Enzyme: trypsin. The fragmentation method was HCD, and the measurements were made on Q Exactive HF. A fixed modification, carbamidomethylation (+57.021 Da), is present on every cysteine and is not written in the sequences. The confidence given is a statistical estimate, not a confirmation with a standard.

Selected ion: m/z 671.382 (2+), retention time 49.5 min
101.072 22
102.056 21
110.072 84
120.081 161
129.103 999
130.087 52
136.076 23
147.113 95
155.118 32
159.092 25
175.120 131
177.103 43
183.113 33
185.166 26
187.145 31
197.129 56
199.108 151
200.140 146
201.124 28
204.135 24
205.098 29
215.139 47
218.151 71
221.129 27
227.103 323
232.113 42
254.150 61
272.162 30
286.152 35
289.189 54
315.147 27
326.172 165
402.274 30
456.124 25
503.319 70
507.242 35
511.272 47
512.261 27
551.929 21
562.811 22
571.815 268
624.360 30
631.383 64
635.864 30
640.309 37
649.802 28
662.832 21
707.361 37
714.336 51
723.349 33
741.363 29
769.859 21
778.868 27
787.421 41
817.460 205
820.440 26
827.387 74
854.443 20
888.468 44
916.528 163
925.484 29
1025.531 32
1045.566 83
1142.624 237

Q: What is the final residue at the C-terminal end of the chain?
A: K, lysine.

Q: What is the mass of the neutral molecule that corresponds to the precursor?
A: The calculation (m/z − 1.00728) × 2 returns 1340.749 Da.

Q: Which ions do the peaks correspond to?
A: 101.07 (Q immonium), 102.06 (E immonium), 129.10 (y1-18), 130.09 (y1-17), 147.11 (y1), 159.09 (W immonium), 183.11 (b2-17), 200.14 (b2), 201.12 (y2-17), 218.15 (y2), 272.16 (y3-17), 289.19 (y3), 326.17 (internal PEV), 402.27 (y4), 503.32 (y5), 562.81 (b10(2+)), 571.82 (y10(2+)), 631.38 (y6), 635.86 (y11(2+)), 640.31 (internal PEVWQ), 741.36 (internal PEVWQT), 817.46 (y7), 916.53 (y8), 1045.57 (y9), 1142.62 (y10)

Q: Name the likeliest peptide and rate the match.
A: AKPEVWQTLAAK (confidence 0.99)

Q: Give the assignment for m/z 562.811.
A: m/z 562.811 is labelled b10(2+), which refers to the first 10 residues (AKPEVWQTLA), charge 2+.

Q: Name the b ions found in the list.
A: b2 and b10.

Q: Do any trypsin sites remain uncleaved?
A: No missed cleavages.